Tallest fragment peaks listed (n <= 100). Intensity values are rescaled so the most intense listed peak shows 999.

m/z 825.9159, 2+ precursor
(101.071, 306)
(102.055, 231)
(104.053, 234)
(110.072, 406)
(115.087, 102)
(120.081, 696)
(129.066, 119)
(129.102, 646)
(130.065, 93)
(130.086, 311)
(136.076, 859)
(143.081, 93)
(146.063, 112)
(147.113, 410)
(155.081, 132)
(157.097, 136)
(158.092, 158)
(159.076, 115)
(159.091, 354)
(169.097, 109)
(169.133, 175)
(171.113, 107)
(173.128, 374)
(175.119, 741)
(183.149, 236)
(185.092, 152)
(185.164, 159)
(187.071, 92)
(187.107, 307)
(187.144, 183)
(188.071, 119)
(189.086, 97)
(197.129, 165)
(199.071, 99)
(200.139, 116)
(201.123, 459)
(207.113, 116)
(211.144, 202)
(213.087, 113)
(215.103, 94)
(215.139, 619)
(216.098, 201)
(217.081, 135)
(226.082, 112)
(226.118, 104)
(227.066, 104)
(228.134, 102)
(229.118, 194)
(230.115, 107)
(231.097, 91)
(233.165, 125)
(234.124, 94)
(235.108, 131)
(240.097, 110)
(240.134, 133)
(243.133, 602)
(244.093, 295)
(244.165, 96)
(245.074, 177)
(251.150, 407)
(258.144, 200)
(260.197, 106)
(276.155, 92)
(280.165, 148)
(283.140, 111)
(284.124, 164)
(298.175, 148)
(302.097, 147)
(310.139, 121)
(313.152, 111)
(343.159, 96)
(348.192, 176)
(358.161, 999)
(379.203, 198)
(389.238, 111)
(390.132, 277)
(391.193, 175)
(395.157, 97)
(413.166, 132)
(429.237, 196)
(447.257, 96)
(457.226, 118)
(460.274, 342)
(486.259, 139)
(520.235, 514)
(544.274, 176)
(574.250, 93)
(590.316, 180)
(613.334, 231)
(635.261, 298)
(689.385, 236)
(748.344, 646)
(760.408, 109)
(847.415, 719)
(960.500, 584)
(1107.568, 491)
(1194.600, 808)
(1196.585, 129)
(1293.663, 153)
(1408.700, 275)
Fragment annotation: 175.12 y1 | 391.19 y3 | 520.24 y4 | 635.26 y5 | 748.34 y6 | 847.42 y7 | 960.50 y8 | 1107.57 y9 | 1194.60 y10 | 1293.66 y11 | 1408.70 y12 | 243.13 b2 | 358.16 b3 | 457.23 b4 | 158.09 y1-NH3 | 215.14 a2 | 429.24 a4 | 348.19 internal-SFL | 447.26 internal-VSFL | 102.06 Imm-E | 120.08 Imm-F
Candidates, best first: {"IEDVSFLVIDETDR": 0.99}
Mods: none; Precursor error: +1.5 ppm; Bonds covered: 11 of 13; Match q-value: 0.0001; From protein: ATP-dependent RNA helicase (cg9143, Q6NQY9); Location: 415-428; Residues the ladder does not order: I1-E2, T12-D13

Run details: The specimen is from Drosophila melanogaster. Proteins were proteolysed with trypsin. Spectra were acquired by HCD fragmentation; the instrument was Q Exactive.